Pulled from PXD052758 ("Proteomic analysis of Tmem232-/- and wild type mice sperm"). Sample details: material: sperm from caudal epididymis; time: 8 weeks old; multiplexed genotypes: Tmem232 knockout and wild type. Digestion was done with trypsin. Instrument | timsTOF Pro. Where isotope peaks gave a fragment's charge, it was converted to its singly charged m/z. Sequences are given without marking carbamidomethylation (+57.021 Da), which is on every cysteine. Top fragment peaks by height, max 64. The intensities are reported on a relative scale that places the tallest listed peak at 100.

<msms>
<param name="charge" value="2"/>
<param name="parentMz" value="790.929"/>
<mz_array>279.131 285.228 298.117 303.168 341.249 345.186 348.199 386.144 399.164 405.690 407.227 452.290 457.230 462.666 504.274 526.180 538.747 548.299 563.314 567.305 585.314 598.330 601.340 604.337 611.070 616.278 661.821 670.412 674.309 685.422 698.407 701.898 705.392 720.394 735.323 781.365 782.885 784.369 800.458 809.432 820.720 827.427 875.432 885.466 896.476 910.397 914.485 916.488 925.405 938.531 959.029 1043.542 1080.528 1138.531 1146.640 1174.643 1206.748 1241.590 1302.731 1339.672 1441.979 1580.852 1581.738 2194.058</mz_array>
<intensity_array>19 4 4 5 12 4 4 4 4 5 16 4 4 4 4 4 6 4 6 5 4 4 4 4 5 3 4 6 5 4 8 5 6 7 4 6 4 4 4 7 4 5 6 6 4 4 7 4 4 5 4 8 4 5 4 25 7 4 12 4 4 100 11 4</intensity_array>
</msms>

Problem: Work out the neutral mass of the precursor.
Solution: It is 1579.843 Da, since (m/z − 1.00728) × 2 gives that value.

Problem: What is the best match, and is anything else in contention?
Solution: KLVEDLESFLKPY (almost certain)

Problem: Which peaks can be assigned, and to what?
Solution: 1580.852 prec; 1174.643 b10; 279.131 y2; 407.227 y3; 341.249 b3; 1302.731 b11; 698.407 b6; 1043.542 b9-H2O; 809.432 b7-H2O; 914.485 b8; 670.412 a6; 567.305 b5-H2O; 457.230 internal LVED; 585.314 b5; 1339.672 y11; 896.476 b8-H2O; 1146.640 a10; 661.821 y11-NH3++; 452.290 b4-H2O

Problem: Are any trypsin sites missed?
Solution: 1, after K1.

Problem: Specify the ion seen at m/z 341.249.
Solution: The peak at m/z 341.249 is assigned to b3, which represents the first 3 residues (KLV), charge 1+.

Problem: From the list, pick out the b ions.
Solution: b3, b5, b6, b8, b10 and b11.